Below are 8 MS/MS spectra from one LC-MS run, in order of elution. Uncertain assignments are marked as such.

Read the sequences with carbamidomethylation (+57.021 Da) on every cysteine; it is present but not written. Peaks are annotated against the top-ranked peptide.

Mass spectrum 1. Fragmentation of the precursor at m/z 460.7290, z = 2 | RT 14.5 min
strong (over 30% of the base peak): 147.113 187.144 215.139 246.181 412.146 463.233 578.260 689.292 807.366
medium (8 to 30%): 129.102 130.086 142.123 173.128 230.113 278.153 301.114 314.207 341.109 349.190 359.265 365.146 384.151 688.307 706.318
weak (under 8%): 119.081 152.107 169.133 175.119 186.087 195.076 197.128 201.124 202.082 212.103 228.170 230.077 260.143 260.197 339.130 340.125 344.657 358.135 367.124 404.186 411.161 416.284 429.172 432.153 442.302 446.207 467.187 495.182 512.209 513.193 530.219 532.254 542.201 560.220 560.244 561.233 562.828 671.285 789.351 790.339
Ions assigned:
| m/z | ion |
|---|---|
| 147.113 | y1 |
| 278.153 | y2 |
| 349.190 | y3 |
| 463.233 | y4 |
| 578.260 | y5 |
| 706.318 | y6 |
| 807.366 | y7 |
| 404.186 | y7^2+ |
| 215.139 | b2 |
| 129.102 | y1-H2O |
| 130.086 | y1-NH3 |
| 260.143 | y2-H2O |
| 446.207 | y4-NH3 |
| 561.233 | y5-NH3 |
| 689.292 | y6-NH3 |
| 789.351 | y7-H2O |
| 790.339 | y7-NH3 |
| 197.128 | b2-H2O |
| 187.144 | a2 |
| 186.087 | internal-NA |
| 202.082 | internal-N[Deamidated]N-CO |
| 212.103 | internal-TQ-H2O |
| 230.077 | internal-N[Deamidated]N |
| 230.113 | internal-TQ |
| 301.114 | internal-N[Deamidated]NA |
| 358.135 | internal-QN[Deamidated]N |
| 429.172 | internal-QN[Deamidated]NA |
| 432.153 | internal-N[Deamidated]NAM |
Putative IDs:
1. ITQN[Deamidated]NAMK - 98%
Precursor mass error: +0.1 ppm; Backbone bonds with an ion: 7 of 7; Species: Homo sapiens; Precursor neutral mass: 919.443 Da

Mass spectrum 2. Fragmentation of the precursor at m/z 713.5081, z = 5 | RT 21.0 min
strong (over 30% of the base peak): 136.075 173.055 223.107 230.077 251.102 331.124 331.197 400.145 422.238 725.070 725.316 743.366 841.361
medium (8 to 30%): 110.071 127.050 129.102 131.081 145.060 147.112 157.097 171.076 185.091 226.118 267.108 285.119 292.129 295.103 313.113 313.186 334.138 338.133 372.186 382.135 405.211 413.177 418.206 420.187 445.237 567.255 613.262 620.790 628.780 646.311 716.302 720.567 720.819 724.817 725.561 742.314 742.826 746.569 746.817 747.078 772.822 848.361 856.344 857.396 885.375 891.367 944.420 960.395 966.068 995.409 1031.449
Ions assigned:
| m/z | ion |
|---|---|
| 147.112 | y1 |
| 331.197 | y3 |
| 445.237 | y4 |
| 646.311 | y6 |
| 743.366 | y7 |
| 372.186 | y7^2+ |
| 628.780 | y12^2+ |
| 772.822 | y15^2+ |
| 841.361 | y16^2+ |
| 173.055 | b2 |
| 230.077 | b3 |
| 331.124 | b4 |
| 129.102 | y1-H2O |
| 313.186 | y3-H2O |
| 157.097 | y3-H2O^2+ |
| 313.113 | b4-H2O |
| 400.145 | b5-H2O |
| 145.060 | a2 |
| 185.091 | internal-SP |
| 223.107 | internal-SY-CO |
| 226.118 | internal-PQ |
| 251.102 | internal-SY |
| 338.133 | internal-SYS |
| 413.177 | internal-PSNN |
| 110.071 | immonium H |
| 136.075 | immonium Y |
Putative IDs:
1. DGGTSYSPQENSHNHSALHSSNSHSSN[Deamidated]PSNNPSK - 45%
2. DGGTSYSPQENSHNHSALHSSN[Deamidated]SHSSNPSNNPSK - 40%
Positional isomers that this scan does not fully resolve.
Species: Homo sapiens; Precursor neutral mass: 3562.504 Da

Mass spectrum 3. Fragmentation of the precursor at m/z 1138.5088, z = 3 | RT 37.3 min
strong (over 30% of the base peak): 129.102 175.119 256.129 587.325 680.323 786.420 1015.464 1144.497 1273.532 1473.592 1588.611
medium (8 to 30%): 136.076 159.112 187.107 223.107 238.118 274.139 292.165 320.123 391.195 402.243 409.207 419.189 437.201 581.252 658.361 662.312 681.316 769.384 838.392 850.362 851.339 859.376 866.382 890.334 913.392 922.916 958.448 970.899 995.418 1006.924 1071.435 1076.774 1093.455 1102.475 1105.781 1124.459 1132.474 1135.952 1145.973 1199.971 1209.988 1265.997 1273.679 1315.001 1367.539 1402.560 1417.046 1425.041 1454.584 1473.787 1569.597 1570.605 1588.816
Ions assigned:
| m/z | ion |
|---|---|
| 175.119 | y1 |
| 402.243 | y3 |
| 587.325 | y5 |
| 658.361 | y6 |
| 786.420 | y7 |
| 922.916 | y17^2+ |
| 187.107 | b2 |
| 274.139 | b3 |
| 437.201 | b4 |
| 680.323 | b6 |
| 256.129 | b3-H2O |
| 419.189 | b4-H2O |
| 662.312 | b6-H2O |
| 159.112 | a2 |
| 409.207 | a4 |
| 136.076 | immonium Y |
Putative IDs:
1. VSSYKDWEESKDDQKDAEEEGGDQAGQNIR - 90%
Precursor mass error: +3.5 ppm; Backbone bonds with an ion: 10 of 29; Species: Homo sapiens; Precursor neutral mass: 3412.505 Da

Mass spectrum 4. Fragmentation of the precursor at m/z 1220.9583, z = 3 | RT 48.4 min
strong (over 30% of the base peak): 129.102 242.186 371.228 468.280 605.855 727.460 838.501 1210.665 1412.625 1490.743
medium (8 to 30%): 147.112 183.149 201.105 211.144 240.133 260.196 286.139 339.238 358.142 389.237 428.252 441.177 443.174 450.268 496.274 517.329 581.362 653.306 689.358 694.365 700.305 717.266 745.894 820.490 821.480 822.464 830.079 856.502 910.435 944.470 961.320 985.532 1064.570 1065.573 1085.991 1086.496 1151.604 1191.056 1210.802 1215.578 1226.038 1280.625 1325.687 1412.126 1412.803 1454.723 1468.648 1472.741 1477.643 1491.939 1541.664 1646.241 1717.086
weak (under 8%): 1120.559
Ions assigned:
| m/z | ion |
|---|---|
| 147.112 | y1 |
| 260.196 | y2 |
| 389.237 | y3 |
| 517.329 | y4 |
| 727.460 | y6 |
| 856.502 | y7 |
| 605.855 | y10^2+ |
| 242.186 | b2 |
| 371.228 | b3 |
| 468.280 | b4 |
| 581.362 | b5 |
| 838.501 | b7 |
| 689.358 | b12^2+ |
| 129.102 | y1-H2O |
| 450.268 | b4-H2O |
| 820.490 | b7-H2O |
| 821.480 | b7-NH3 |
| 339.238 | internal-PIK |
| 358.142 | internal-PME |
| 443.174 | internal-EPSE |
Putative IDs:
1. IKEPIKEPSEEPLPMETEEEDPKEEPIKEIK - 90%
Precursor mass error: +4.1 ppm; Backbone bonds with an ion: 13 of 30; Species: Homo sapiens; Precursor neutral mass: 3659.853 Da

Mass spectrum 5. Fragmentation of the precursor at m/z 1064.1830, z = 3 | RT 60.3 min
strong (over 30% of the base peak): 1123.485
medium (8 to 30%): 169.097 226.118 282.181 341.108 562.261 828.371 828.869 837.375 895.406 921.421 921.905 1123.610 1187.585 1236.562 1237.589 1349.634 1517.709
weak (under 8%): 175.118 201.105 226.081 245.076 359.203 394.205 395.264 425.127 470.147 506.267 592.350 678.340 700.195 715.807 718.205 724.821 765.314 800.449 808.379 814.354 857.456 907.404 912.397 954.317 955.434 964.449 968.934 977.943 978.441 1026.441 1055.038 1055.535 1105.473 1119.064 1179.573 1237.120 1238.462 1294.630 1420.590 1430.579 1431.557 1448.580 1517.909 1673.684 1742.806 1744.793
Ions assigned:
| m/z | ion |
|---|---|
| 175.118 | y1 |
| 359.203 | y3 |
| 506.267 | y4 |
| 562.261 | y10^2+ |
| 724.821 | b12^2+ |
| 837.375 | b14^2+ |
| 921.421 | b16^2+ |
| 226.081 | b2-H2O |
| 341.108 | b3-H2O |
| 470.147 | b4-H2O |
| 828.371 | b14-H2O^2+ |
| 828.869 | b14-NH3^2+ |
| 282.181 | internal-PAL |
| 394.205 | internal-PQPA |
| 395.264 | internal-PALL |
Putative IDs:
1. ENDEDDVHQRPLPQPALLPMSSNTFPSR - 90%
Precursor mass error: +3.8 ppm; Backbone bonds with an ion: 7 of 27; Species: Homo sapiens; Precursor neutral mass: 3189.527 Da

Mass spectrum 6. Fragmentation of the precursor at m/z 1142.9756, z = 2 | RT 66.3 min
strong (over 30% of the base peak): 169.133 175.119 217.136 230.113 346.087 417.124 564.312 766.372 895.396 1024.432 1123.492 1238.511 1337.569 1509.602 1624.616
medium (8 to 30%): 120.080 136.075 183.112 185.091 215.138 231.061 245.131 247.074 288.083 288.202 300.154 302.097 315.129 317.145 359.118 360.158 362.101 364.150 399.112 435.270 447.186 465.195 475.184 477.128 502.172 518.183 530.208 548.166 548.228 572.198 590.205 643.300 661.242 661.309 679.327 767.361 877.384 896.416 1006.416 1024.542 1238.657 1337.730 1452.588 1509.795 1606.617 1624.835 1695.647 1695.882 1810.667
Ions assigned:
| m/z | ion |
|---|---|
| 175.119 | y1 |
| 288.202 | y2 |
| 435.270 | y3 |
| 564.312 | y4 |
| 766.372 | y6 |
| 245.131 | b2 |
| 360.158 | b3 |
| 475.184 | b4 |
| 661.242 | b6 |
| 572.198 | b5-H2O |
| 217.136 | a2 |
| 447.186 | a4 |
| 288.083 | internal-N[Deamidated]GD |
| 302.097 | internal-DDA |
| 346.087 | internal-DDD |
| 359.118 | internal-DAN[Deamidated]G |
| 362.101 | internal-MDD |
| 417.124 | internal-DDDA |
| 477.128 | internal-MDDD |
| 120.080 | immonium F |
Putative IDs:
1. LMDDDAN[Deamidated]GDVDVEESDEFLR - 98%
Precursor mass error: +1.8 ppm; Backbone bonds with an ion: 9 of 19; Species: Homo sapiens; Precursor neutral mass: 2283.937 Da

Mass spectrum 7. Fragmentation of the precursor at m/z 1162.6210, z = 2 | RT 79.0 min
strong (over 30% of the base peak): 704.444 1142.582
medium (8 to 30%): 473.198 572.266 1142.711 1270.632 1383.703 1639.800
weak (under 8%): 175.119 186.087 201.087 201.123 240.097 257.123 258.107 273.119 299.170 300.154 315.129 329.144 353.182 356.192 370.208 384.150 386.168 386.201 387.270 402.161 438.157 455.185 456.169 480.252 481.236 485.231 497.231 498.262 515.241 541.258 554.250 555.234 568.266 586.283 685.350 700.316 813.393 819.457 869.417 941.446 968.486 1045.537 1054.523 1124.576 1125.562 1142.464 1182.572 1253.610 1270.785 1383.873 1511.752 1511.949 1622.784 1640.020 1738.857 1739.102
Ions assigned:
| m/z | ion |
|---|---|
| 175.119 | y1 |
| 387.270 | y3 |
| 704.444 | y6 |
| 819.457 | y7 |
| 201.123 | b2 |
| 386.201 | b4 |
| 515.241 | b5 |
| 586.283 | b6 |
| 685.350 | b7 |
| 497.231 | b5-H2O |
| 568.266 | b6-H2O |
Putative IDs:
1. ISGQEAVQQLQPPEDGLFLVR - 90%
Precursor mass error: +4.4 ppm; Backbone bonds with an ion: 9 of 20; Species: Homo sapiens; Precursor neutral mass: 2323.227 Da

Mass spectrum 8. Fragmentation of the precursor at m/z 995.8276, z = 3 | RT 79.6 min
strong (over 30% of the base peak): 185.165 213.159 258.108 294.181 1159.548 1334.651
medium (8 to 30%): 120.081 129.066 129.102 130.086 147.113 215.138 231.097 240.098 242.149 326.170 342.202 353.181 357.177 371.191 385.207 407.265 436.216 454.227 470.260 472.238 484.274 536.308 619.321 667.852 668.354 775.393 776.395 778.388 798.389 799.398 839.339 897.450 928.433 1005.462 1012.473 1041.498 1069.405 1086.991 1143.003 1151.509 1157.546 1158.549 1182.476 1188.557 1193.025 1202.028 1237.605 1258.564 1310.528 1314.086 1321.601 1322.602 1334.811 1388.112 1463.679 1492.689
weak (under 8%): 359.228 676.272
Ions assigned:
| m/z | ion |
|---|---|
| 147.113 | y1 |
| 294.181 | y2 |
| 407.265 | y3 |
| 536.308 | y4 |
| 326.170 | y5^2+ |
| 619.321 | y10^2+ |
| 667.852 | y11^2+ |
| 213.159 | b2 |
| 342.202 | b3 |
| 470.260 | b4 |
| 129.102 | y1-H2O |
| 130.086 | y1-NH3 |
| 1159.548 | b20-NH3^2+ |
| 185.165 | a2 |
| 353.181 | internal-EQL-H2O |
| 357.177 | internal-VEQ |
| 371.191 | internal-EQL |
| 472.238 | internal-EQLT |
| 120.081 | immonium F |
| 668.354 | y11^2+ 13C |
Putative IDs:
1. LVEQLTEYSTDKDEPPKDVFDELFK - 90%
Precursor mass error: +2.2 ppm; Backbone bonds with an ion: 10 of 24; Species: Homo sapiens; Precursor neutral mass: 2984.461 Da

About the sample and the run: Source organism: Homo sapiens. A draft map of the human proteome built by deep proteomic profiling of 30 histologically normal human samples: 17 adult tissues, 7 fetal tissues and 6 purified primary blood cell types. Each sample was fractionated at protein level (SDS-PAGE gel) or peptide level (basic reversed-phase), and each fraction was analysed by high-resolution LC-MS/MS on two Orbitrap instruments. The sample: clinical group: histologically normal; time: adult; material: CD8+ T cells; extract: basic reversed-phase peptide fractionation; method: basic reversed-phase fractionation, LTQ Orbitrap Elite; fraction: 18. Proteins were proteolysed with trypsin. Peptide fragmentation: HCD.